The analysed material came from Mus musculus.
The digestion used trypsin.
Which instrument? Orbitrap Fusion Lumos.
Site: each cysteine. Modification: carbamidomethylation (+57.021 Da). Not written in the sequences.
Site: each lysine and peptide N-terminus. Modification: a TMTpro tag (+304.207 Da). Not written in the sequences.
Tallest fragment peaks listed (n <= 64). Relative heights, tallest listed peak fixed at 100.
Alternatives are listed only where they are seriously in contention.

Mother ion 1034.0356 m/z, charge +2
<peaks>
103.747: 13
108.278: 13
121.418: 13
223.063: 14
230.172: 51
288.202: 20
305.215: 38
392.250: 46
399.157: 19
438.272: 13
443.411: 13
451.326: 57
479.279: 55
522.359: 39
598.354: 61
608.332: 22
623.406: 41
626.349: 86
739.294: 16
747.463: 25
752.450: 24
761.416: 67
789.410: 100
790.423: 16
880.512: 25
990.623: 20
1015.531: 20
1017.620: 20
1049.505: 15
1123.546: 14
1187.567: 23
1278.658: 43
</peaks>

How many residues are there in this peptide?
Number of residues: 13.

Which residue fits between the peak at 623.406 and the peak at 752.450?
Observed difference: 129.044. Matching residue: glutamate (E). Residue mass: 129.043.

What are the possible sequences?
SSFYPEGDQETAK
Certainty: 99%

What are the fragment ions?
305.215 whole tag, 392.250 b(1)+, 451.326 y(1)+, 479.279 b(2)+, 522.359 y(2)+, 598.354 a(3)+, 608.332 b(3)-H2O+, 623.406 y(3)+, 626.349 b(3)+, 752.450 y(4)+, 761.416 a(4)+, 789.410 b(4)+, 880.512 y(5)+, 1187.567 b(8)+, 1278.658 y(9)+

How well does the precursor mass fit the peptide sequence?
By calculation the m/z is 1034.0299, which means an error of +5.5 ppm.

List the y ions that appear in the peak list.
y1, y2, y3, y4, y5 and y9.